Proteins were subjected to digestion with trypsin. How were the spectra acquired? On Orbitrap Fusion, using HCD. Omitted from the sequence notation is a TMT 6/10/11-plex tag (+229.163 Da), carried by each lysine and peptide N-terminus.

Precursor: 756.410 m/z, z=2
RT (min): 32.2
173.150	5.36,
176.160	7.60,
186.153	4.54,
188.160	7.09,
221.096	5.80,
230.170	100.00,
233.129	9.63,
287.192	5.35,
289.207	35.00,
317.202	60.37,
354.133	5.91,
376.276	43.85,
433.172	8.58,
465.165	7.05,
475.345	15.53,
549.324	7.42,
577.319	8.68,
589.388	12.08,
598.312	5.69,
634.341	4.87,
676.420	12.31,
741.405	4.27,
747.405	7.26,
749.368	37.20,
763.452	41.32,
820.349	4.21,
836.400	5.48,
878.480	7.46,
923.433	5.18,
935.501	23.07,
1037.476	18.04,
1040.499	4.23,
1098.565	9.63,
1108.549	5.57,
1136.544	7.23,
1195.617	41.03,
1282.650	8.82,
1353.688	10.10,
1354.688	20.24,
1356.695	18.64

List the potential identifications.
SPYGDSSNVK
ID confidence: confident

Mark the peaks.
230.170 → cleaved tag
317.202 → b1
376.276 → y1
763.452 → y5
1195.617 → y9
749.368 → b5
289.207 → a1
935.501 → y7
1037.476 → b8
475.345 → y2
676.420 → y4
589.388 → y3
1098.565 → y8
577.319 → b3
433.172 → int PYGD
878.480 → y6
549.324 → a3
747.405 → prec-H2O^2
1136.544 → b9
598.312 → y9^2
1108.549 → a9
836.400 → b6
923.433 → b7
634.341 → b4